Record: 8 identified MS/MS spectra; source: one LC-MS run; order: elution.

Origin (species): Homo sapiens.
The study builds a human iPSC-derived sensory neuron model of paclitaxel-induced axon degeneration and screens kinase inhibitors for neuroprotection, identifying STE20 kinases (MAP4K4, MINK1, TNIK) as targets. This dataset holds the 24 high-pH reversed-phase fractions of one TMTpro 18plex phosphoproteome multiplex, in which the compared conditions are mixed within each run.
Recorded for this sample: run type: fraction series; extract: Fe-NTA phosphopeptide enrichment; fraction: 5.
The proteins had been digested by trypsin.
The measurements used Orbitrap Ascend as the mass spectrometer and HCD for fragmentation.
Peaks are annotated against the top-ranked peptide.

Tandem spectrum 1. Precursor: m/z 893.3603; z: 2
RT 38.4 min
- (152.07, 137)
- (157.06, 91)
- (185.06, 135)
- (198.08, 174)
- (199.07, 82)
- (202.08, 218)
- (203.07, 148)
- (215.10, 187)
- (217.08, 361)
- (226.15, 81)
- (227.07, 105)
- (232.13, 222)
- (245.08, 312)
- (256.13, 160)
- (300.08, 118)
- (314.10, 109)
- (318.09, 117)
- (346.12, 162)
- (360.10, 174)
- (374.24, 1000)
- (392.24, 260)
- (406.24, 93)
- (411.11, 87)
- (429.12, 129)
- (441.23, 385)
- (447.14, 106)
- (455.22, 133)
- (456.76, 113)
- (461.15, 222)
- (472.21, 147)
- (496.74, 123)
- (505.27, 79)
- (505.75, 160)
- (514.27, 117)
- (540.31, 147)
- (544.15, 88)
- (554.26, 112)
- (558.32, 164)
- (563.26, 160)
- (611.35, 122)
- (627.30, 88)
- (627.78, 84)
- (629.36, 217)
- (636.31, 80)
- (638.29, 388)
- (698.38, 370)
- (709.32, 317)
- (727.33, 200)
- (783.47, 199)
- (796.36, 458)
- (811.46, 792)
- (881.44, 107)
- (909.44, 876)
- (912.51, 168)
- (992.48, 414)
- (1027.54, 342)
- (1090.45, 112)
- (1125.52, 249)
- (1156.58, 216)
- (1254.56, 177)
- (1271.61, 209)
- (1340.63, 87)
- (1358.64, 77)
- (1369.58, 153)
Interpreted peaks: y2 +NV = 232.13, b1 +[TMTpro]-S[Phospho] = 472.21, b4 +PSA = 727.33, y2-NH3 = 215.10, b3-H3PO4 = 558.32, b3-H2O = 638.29, b4-H3PO4 = 629.36, b4-H2O = 709.32, b5-H3PO4 = 796.36, b6-H3PO4 = 909.44, b7-H2O = 1090.45, b8-H3PO4 = 1125.52, b9-H3PO4 = 1254.56, b10-H3PO4 = 1369.58, internal-PSA = 256.13, internal-TDE = 346.12, internal-DED = 360.10, internal-DEDS = 447.14, internal-TDED = 461.15
Best match: [TMTpro]-S[Phospho]PSAS[Phospho]ITDEDSNV - 0.99
Theoretical neutral mass: 1784.7079 Da
Share of listed intensity explained: 35%
Cleavages seen: 3 of 12
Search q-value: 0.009

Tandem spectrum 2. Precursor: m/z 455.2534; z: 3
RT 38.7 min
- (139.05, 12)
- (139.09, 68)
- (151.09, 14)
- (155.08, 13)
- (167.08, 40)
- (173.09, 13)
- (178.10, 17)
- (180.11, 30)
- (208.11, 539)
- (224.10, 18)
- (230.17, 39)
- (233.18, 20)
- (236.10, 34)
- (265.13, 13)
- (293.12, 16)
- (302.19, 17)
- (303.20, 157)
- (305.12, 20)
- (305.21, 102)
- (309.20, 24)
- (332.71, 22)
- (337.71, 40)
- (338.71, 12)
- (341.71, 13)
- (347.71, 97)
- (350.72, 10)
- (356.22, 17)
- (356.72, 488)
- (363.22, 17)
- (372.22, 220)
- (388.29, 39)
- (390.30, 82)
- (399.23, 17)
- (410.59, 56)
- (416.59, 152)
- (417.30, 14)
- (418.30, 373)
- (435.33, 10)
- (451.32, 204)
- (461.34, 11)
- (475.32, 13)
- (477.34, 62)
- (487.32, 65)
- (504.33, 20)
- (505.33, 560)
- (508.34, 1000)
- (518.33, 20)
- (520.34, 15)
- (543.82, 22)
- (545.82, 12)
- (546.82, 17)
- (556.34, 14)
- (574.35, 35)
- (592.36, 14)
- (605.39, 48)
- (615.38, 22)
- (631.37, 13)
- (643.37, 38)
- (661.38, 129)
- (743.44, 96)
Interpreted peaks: y1 +K[TMTpro] = 451.32, y2 +G = 508.34, y3 +P = 605.39, y3++ = 303.20, b1 +[TMTpro]-L = 418.30, b2 +S = 505.33, b3 +S = 592.36, y4-H3PO4++ = 337.71, b2-H2O = 487.32, b3-H2O = 574.35, b4-H3PO4 = 661.38, a1 = 390.30, a2 = 477.34, internal-PG = 155.08, intact tag = 305.21
Best match: [TMTpro]-LSSS[Phospho]PGK[TMTpro] - 0.99
Theoretical neutral mass: 1362.7405 Da
Share of listed intensity explained: 54%
Cleavages seen: 6 of 6
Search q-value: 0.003

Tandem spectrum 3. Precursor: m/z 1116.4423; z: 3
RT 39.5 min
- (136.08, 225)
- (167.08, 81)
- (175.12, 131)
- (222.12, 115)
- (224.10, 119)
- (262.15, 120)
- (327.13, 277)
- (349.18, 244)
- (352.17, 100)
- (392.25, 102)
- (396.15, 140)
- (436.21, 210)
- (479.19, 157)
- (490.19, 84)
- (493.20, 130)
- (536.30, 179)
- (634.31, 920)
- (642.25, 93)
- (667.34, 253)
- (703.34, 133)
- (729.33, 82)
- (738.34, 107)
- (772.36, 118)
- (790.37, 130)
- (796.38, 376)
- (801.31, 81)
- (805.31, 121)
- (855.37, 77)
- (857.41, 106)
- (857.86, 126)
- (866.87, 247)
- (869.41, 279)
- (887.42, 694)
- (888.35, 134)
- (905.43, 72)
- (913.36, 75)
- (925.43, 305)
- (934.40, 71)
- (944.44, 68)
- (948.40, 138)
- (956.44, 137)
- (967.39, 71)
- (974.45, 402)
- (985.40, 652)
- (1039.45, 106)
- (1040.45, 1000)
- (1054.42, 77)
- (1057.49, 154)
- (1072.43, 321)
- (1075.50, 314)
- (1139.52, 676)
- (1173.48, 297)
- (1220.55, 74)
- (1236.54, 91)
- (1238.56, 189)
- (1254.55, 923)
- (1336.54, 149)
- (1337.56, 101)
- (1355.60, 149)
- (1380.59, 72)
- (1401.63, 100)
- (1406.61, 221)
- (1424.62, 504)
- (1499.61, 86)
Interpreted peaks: y1 +R = 175.12, y2 +S = 262.15, y3 +S = 349.18, y4 +S = 436.21, y6 +PT = 634.31, y7 +S[Phospho] = 801.31, y8 +S = 888.35, y9 +P = 985.40, y9++ = 493.20, y10 +S = 1072.43, y11 +T = 1173.48, y12 +Y = 1336.54, y13 +Y = 1499.61, y17++ = 913.36, b1 +[TMTpro]-S = 392.25, b3 +GS = 536.30, b4 +M = 667.34, b5 +E = 796.38, b6 +E = 925.43, b7 +D = 1040.45, b8 +V = 1139.52, b9 +D = 1254.55, b10 +T = 1355.60, y7-H3PO4 = 703.34, y7-H3PO4++ = 352.17, y8-H3PO4 = 790.37, y9-H3PO4 = 887.42, y9-H2O = 967.39, y10-H3PO4 = 974.45, y10-H2O = 1054.42, y11-H3PO4 = 1075.50, y12-H3PO4 = 1238.56, y13-H3PO4 = 1401.63, b9-H2O = 1236.54, b11-H3PO4 = 1424.62, internal-PGGD = 327.13, internal-PGGDY = 490.19, Imm-Y = 136.08
Best match: [TMTpro]-SGSMEEDVDTS[Phospho]PGGDYYTSPSS[Phospho]PTSSSR - 0.98
Theoretical neutral mass: 3346.3070 Da
Share of listed intensity explained: 77%
Cleavages seen: 22 of 27
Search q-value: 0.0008

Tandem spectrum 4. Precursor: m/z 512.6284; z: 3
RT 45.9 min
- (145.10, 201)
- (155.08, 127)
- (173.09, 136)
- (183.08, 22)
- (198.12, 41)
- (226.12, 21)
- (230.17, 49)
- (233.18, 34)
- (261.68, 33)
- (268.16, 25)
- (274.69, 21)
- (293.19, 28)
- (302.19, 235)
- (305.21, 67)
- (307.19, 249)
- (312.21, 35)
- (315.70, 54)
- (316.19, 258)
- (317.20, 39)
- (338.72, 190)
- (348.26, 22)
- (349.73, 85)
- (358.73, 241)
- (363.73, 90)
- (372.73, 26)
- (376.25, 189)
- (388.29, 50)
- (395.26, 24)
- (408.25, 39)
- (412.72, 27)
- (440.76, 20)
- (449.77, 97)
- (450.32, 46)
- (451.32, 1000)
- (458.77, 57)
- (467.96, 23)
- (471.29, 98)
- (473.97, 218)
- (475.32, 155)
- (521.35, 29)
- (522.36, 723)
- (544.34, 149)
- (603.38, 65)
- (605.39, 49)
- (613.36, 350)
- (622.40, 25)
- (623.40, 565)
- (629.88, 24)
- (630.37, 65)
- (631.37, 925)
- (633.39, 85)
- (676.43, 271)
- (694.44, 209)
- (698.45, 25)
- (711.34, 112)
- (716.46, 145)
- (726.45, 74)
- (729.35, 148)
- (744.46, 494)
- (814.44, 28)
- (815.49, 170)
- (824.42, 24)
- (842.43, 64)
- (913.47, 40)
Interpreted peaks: y1 +K[TMTpro] = 451.32, y2 +A = 522.36, y2++ = 261.68, y3 +T = 623.40, y3++ = 312.21, y4 +A = 694.44, b1 +[TMTpro]-A = 376.25, b2 +V = 475.32, b4 +S[Phospho]S = 729.35, b5 +L = 842.43, b6 +A = 913.47, y3-H2O = 605.39, y4-H2O = 676.43, y4-H2O++ = 338.72, y5-H2O++ = 395.26, b3-H3PO4 = 544.34, b4-H3PO4 = 631.37, b4-H2O = 711.34, b5-H3PO4 = 744.46, b5-H2O = 824.42, b6-H3PO4 = 815.49, a1 = 348.26, a5 = 814.44, internal-AT-CO = 145.10, internal-AT-H2O = 155.08, internal-AT = 173.09, intact tag = 305.21
Best match: [TMTpro]-AVS[Phospho]SLATAK[TMTpro] - 0.95
Theoretical neutral mass: 1534.8617 Da
Share of listed intensity explained: 67%
Cleavages seen: 7 of 8

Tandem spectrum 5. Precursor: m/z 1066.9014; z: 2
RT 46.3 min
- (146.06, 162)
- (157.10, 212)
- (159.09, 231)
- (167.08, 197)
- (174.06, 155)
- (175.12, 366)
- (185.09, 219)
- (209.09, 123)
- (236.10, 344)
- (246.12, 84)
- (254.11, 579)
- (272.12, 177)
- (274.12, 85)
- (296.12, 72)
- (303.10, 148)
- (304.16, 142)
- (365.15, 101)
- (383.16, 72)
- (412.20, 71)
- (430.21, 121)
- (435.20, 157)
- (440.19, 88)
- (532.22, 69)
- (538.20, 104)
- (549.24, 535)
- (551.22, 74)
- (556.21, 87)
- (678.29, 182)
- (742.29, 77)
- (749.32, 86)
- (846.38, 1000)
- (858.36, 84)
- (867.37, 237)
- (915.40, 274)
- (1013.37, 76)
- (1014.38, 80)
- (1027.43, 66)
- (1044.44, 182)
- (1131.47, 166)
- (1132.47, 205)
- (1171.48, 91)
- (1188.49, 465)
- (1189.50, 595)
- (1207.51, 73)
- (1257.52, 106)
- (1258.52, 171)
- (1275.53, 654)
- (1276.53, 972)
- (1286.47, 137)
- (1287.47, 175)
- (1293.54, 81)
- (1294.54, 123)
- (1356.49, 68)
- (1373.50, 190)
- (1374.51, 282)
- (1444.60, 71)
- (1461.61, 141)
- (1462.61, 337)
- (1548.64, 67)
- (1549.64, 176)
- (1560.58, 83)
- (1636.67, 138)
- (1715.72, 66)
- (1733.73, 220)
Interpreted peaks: y1 +R = 175.12, y2 +E = 304.16, y3 +M = 435.20, y4 +N = 549.24, y5 +E = 678.29, y6 +A = 749.32, y7 +P = 846.38, y8 +S[Phospho] = 1013.37, y11 +GSE = 1286.47, y12 +S = 1373.50, b1 +[Acetyl]-M = 174.06, b2 +E = 303.10, y4-NH3 = 532.22, y8-H3PO4 = 915.40, y9-H3PO4 = 1044.44, y10-H3PO4 = 1131.47, y11-H3PO4 = 1188.49, y12-H3PO4 = 1275.53, y13-H3PO4 = 1461.61, y14-H3PO4 = 1548.64, b5-H2O = 556.21, b6-H2O = 742.29, a1 = 146.06, internal-PS-CO = 157.10, internal-PS-H2O = 167.08, internal-PS = 185.09, internal-SW-CO = 246.12, internal-PSS-H2O = 254.11, internal-PSS = 272.12, internal-SW = 274.12, Imm-W = 159.09, y8 isotope = 1014.38, y10-H3PO4 isotope = 1132.47, y11-H3PO4 isotope = 1189.50, y12-H3PO4 isotope = 1276.53, y11 isotope = 1287.47, y12 isotope = 1374.51
Best match: [Acetyl]-MEPSSWSGSES[Phospho]PAENMER - 0.99
Theoretical neutral mass: 2131.7864 Da
Share of listed intensity explained: 74%
Cleavages seen: 12 of 17
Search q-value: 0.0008

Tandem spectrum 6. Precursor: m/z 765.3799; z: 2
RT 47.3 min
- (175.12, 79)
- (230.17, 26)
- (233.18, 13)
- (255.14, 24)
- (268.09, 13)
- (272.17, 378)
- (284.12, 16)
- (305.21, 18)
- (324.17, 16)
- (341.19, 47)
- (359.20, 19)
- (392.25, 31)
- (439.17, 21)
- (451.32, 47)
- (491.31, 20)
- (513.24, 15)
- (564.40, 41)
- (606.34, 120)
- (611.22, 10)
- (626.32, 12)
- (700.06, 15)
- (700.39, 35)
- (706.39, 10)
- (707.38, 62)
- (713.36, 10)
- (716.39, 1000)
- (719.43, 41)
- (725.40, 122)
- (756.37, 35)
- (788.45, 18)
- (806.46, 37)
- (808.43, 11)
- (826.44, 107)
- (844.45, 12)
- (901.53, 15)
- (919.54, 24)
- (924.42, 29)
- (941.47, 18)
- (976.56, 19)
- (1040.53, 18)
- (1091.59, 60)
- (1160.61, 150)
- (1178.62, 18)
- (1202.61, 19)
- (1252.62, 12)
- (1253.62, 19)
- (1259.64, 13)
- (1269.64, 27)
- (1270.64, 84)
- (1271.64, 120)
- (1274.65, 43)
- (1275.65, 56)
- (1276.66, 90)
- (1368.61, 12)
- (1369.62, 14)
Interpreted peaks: y1 +R = 175.12, y2 +P = 272.17, y3 +S[Phospho] = 439.17, y5 +GD = 611.22, y8 +ISL = 924.42, b1 +[TMTpro]-S = 392.25, b2 +V = 491.31, b3 +D = 606.34, b4 +I = 719.43, b5 +S = 806.46, b6 +L = 919.54, b7 +G = 976.56, b8 +D = 1091.59, y2-NH3 = 255.14, y3-H3PO4 = 341.19, y5-H3PO4 = 513.24, y6-H3PO4 = 626.32, y7-H3PO4 = 713.36, y8-H3PO4 = 826.44, y9-H3PO4 = 941.47, y10-H3PO4 = 1040.53, b5-H2O = 788.45, b6-H2O = 901.53, b9-H3PO4 = 1160.61, precursor-H3PO4++ = 716.39, precursor-H2O++ = 756.37, intact tag = 305.21
Best match: [TMTpro]-SVDISLGDS[Phospho]PR - 0.99
Theoretical neutral mass: 1528.7459 Da
Share of listed intensity explained: 71%
Cleavages seen: 10 of 10
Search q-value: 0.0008

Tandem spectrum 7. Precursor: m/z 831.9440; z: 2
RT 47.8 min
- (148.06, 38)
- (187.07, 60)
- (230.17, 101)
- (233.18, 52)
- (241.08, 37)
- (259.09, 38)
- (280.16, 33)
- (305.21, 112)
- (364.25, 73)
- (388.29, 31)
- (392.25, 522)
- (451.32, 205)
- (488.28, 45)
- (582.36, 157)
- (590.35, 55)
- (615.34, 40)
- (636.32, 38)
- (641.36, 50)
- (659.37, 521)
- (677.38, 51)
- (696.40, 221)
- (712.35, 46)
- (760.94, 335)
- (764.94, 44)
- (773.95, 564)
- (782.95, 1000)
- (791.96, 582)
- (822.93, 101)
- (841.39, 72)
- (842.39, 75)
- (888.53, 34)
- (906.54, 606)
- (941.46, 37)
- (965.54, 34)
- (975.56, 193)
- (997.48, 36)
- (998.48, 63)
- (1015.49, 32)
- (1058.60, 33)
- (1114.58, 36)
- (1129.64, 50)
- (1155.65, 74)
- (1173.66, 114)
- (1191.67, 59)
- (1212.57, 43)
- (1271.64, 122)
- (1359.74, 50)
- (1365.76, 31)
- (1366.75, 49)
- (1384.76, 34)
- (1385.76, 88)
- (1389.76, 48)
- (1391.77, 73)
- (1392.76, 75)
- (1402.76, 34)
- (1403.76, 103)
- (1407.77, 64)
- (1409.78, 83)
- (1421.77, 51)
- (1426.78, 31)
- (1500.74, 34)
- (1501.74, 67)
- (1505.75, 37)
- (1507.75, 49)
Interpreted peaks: y1 +K[TMTpro] = 451.32, y2 +M = 582.36, y3 +N = 696.40, y5 +PL = 906.54, y8 +PTS[Phospho] = 1271.64, y8++ = 636.32, b1 +[TMTpro]-S = 392.25, b3 +PT = 590.35, b8 = 1212.57, y6-H3PO4 = 975.56, y6-H3PO4++ = 488.28, y8-H3PO4 = 1173.66, b4-H3PO4 = 659.37, a1 = 364.25, precursor-H3PO4++ = 782.95, precursor-H2O++ = 822.93, intact tag = 305.21
Best match: [TMTpro]-SPTS[Phospho]PLNMK[TMTpro] - 0.99
Theoretical neutral mass: 1661.8709 Da
Share of listed intensity explained: 52%
Cleavages seen: 6 of 8

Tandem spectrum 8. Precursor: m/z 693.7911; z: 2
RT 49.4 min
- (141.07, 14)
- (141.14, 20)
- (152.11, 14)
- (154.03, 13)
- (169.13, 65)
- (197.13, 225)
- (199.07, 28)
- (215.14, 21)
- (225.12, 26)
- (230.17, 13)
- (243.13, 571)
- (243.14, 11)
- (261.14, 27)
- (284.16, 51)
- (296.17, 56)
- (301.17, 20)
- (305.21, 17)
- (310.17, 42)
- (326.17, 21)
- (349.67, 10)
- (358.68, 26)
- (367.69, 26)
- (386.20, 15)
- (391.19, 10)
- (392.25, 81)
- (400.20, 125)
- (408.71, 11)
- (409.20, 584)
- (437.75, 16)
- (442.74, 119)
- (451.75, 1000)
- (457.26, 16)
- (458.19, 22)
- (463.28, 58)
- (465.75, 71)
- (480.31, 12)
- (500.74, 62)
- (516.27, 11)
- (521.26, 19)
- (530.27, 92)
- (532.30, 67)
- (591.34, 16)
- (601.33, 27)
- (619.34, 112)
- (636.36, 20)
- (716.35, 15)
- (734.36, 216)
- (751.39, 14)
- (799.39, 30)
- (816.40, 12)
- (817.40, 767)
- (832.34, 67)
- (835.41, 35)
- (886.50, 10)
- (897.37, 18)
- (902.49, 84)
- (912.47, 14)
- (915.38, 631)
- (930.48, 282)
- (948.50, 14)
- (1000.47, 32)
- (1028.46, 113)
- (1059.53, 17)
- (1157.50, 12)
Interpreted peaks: y2 +EL = 261.14, b1 +[TMTpro]-S = 392.25, b2 +A = 463.28, b5 +S[Phospho]SD = 832.34, y2-H2O = 243.13, y4-H3PO4 = 457.26, y8-H3PO4 = 897.37, b3-H3PO4 = 532.30, b4-H3PO4 = 619.34, b5-H3PO4 = 734.36, b6-H3PO4 = 915.38, b7-H3PO4 = 1028.46, b8-H3PO4 = 1157.50, intact tag = 305.21
Best match: [TMTpro]-SAS[Phospho]SDT[Phospho]IEL - 0.85; else [TMTpro]-SASS[Phospho]DT[Phospho]IEL - 0.15
The peaks do not settle the modification site.
Theoretical neutral mass: 1385.5689 Da
Share of listed intensity explained: 32%
Cleavages seen: 4 of 8
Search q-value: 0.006